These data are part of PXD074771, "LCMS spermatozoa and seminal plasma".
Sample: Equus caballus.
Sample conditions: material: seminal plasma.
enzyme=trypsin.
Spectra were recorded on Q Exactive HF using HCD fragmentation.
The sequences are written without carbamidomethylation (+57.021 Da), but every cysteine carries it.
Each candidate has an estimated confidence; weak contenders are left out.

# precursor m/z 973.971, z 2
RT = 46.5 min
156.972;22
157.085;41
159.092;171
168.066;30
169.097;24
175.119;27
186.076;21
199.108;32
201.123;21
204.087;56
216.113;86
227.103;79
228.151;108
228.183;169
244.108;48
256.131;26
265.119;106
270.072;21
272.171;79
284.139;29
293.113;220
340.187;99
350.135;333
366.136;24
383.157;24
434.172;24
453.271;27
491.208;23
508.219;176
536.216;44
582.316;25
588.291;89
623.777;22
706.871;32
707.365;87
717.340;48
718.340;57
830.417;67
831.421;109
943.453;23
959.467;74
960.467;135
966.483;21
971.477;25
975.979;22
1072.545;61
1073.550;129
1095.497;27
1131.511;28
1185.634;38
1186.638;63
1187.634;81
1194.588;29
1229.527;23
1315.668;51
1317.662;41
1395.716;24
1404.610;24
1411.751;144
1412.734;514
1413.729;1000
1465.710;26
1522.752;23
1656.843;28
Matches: {"YEGWPELLELEGCVPR": 0.99}
Molecular formula: C88H131N21O27S; Calculated mass: 1945.9244 Da; Intensity explained: 34%; Bond coverage: 11 of 15; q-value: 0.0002; From protein: FAM3 metabolism regulating signaling molecule D (FAM3D, F7B5J2); Residues the ladder does not order: Y1-E2, P5-E6, G12-V14
Annotated peaks:
y1: 175.12
y2: 272.17
y5: 588.29
y6: 717.34
y7: 830.42
y8: 959.47
y9: 1072.55
y10: 1185.63
y12: 1411.75
b2: 293.11
b3: 350.14
b4: 536.22
a2: 265.12
a4: 508.22
int. PEL: 340.19
int. PELL: 453.27
int. PELLE: 582.32
W immonium: 159.09